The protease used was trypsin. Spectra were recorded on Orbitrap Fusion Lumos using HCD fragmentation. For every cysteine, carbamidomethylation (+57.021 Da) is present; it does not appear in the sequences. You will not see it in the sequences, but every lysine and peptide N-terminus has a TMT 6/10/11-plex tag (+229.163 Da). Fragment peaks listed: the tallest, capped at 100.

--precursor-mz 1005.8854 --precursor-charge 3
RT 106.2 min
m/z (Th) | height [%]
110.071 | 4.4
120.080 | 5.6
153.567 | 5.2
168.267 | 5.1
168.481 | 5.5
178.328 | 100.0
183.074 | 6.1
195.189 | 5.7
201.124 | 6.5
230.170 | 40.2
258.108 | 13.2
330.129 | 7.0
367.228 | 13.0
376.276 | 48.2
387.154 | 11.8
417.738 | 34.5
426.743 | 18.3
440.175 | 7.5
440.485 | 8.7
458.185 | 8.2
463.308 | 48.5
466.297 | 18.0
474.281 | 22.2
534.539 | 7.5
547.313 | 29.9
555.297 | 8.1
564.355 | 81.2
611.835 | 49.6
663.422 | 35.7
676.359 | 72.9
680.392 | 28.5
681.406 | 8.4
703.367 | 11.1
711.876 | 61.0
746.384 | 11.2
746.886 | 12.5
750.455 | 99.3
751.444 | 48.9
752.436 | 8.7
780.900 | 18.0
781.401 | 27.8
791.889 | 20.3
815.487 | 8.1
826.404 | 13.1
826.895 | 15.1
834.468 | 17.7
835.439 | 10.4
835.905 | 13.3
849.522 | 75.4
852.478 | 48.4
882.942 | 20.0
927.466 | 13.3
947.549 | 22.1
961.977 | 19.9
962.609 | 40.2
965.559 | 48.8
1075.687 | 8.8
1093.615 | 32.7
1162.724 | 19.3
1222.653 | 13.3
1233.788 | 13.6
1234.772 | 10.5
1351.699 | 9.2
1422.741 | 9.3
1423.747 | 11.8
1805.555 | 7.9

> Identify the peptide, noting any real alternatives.
HVVDATLQEEACSLASLLVSVTSK
Certainty: 0.99
Competing matches: n/a

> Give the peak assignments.
y5 750.46, y3 564.36, y6 849.52, b10(2+) 676.36, b11(2+) 711.88, b9(2+) 611.84, b7 965.56, y2 463.31, b6 852.48, y1 376.28, y7 962.61, intact tag 230.17, y4 663.42, b6-18(2+) 417.74, b8 1093.62, b8(2+) 547.31, b4 680.39, b7-18(2+) 474.28, b7-18 947.55, b12(2+) 791.89, b14-18(2+) 882.94, b16-18(2+) 961.98, y9 1162.72, b6(2+) 426.74, b2 466.30, b6-18 834.47, b13-17(2+) 826.90, b15(2+) 927.47, b9 1222.65, internal-QE 258.11, b13-18(2+) 826.40, b1 367.23, internal-QEE 387.15, b11+i 1423.75, b11-17(2+) 703.37, b11 1422.74, b10 1351.70, y8 1075.69, internal-QEEA 458.19, internal-EEA 330.13, internal-SL 201.12, imm(H) 110.07